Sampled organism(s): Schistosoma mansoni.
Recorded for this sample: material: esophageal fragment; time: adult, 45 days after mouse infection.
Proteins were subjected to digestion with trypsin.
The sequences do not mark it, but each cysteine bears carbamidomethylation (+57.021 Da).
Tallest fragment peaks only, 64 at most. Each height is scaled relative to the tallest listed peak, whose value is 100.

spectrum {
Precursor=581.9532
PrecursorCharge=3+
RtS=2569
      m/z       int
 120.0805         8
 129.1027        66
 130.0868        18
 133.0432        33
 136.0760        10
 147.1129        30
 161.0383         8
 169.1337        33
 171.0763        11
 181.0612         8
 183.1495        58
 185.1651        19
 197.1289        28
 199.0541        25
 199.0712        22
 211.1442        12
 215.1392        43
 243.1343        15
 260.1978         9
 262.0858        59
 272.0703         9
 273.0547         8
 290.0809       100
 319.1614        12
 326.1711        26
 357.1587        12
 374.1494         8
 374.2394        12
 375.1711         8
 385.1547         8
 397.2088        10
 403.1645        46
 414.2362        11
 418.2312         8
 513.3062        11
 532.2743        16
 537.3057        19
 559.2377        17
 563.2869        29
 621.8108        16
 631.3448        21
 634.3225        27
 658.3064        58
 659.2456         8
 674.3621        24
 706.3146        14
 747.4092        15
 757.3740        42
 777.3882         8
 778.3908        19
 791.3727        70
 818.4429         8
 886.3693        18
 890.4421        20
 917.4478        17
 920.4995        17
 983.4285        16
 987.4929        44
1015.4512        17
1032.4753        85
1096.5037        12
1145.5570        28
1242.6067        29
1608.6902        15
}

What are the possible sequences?
CEIVPIDNEHYNIK, near certain

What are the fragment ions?
147.1129 → y1
260.1978 → y2
374.2394 → y3
537.3057 → y4
674.3621 → y5
917.4478 → y7
1032.4753 → y8
1145.5570 → y9
1242.6067 → y10
621.8108 → y10++
290.0809 → b2
403.1645 → b3
129.1027 → y1-H2O
130.0868 → y1-NH3
1015.4512 → y8-NH3
272.0703 → b2-H2O
385.1547 → b3-H2O
133.0432 → a1
262.0858 → a2
375.1711 → a3
326.1711 → int. PID
706.3146 → int. PIDNEH
136.0760 → immonium Y
Probably co-isolated: EITALAPSTMK [z=2] - b2 243.1343, y5 563.2869, y6 634.3225, y7 747.4092, y8 818.4429